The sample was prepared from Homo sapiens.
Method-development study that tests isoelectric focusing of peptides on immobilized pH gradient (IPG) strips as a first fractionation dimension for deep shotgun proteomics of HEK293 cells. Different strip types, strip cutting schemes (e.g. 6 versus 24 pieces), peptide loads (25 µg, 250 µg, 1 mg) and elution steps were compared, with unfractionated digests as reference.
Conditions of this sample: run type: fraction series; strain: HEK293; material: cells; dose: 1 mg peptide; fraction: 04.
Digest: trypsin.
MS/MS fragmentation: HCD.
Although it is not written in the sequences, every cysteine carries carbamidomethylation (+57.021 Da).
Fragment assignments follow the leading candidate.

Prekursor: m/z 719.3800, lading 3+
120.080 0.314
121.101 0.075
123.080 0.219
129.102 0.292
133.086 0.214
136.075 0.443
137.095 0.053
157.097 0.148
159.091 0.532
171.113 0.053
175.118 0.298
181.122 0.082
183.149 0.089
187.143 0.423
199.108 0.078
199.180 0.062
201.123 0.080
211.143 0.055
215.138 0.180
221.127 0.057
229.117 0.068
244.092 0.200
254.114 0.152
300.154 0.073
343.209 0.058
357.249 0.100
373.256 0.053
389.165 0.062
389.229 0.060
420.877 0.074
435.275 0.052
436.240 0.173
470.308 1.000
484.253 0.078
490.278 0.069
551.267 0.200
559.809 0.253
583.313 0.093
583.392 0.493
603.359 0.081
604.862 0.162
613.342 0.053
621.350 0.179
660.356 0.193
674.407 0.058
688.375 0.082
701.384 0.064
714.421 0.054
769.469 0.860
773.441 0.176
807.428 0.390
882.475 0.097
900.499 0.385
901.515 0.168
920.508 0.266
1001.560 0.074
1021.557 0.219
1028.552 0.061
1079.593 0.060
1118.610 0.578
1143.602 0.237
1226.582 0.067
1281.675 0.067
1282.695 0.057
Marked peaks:
175.118,y1
373.256,y3
470.308,y4
583.392,y5
769.469,y6
1143.602,y9
159.091,imm. W
ID: [+42.0106]-TLWAILDGTDQMWLPVVR 90%
Modified residues: acetylation on the N-terminus; Chemical formula: C100H154N24O27S; Monoisotopic mass: 2155.1136 Da; Precursor mass error: +2.1 ppm; Protein: Phosphoglycerate mutase 2 (PGAM2, P15259); Position in protein: 66-83; Protein's organism: Homo sapiens; Observed mass: 2155.118 Da; Residues the ladder does not order: T1-T9, D10-M12